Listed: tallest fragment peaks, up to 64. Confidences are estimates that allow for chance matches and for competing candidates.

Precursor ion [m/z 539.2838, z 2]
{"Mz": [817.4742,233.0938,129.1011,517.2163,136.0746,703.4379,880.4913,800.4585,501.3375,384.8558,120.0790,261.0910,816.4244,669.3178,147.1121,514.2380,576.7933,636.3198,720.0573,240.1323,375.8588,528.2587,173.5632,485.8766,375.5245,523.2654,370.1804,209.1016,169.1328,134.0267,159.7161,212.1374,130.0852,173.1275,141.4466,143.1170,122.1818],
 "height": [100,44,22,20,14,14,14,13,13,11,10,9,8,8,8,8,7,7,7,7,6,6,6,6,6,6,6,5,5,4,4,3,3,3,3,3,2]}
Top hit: C[+58.0055]VNTTLQIK, medium
Ion assignments: {"y1-H2O": 129.1011, "y1-NH3": 130.0852, "a1": 134.0267, "y1": 147.1121, "a2": 233.0938, "b2": 261.0910, "y4": 501.3375, "y6": 703.4379, "y7": 817.4742}

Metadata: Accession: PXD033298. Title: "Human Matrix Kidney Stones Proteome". The sample analysed here came from Homo sapiens. The sample: material: kidney matrix stone; clinical group: nephrolithiasis; extract: guanidine HCl/EDTA protein extract, tryptic digest. Protease: trypsin. MS used: Orbitrap Fusion.